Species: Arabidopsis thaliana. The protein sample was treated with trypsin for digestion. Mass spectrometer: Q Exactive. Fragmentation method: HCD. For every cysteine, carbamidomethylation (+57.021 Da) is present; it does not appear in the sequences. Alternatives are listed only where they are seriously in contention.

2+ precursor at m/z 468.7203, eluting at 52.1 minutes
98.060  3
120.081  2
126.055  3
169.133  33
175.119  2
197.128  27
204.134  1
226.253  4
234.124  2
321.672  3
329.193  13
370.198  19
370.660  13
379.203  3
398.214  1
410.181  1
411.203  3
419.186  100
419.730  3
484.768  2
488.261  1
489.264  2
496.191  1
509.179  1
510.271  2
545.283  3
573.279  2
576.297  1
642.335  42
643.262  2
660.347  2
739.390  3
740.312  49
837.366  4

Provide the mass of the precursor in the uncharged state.
The m/z less the proton mass (1.00728), all multiplied by 2, is 935.426 Da.

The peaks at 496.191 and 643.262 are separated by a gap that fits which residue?
Taking the difference yields 147.071, in agreement with phenylalanine (F), residue mass 147.068.

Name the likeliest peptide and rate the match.
VPPFS(ph)PGR
Confidence in the match: 0.99

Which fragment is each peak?
175.119 [y1]; 329.193 [y3]; 496.191 [y4]; 643.262 [y5]; 740.312 [y6]; 370.660 [y6++]; 837.366 [y7]; 419.186 [y7++]; 197.128 [b2]; 398.214 [y4-H3PO4]; 545.283 [y5-H3PO4]; 642.335 [y6-H3PO4]; 321.672 [y6-H3PO4++]; 739.390 [y7-H3PO4]; 370.198 [y7-H3PO4++]; 410.181 [y7-H2O++]; 510.271 [b5-H3PO4]; 169.133 [a2]; 419.730 [p-H3PO4++]; 509.179 [int PPFS(ph)]; 120.081 [imm F]

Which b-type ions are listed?
b2.

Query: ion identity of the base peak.
mz=419.186; ion=y7++; description=the last 7 residues (PPFSPGR), charge 2+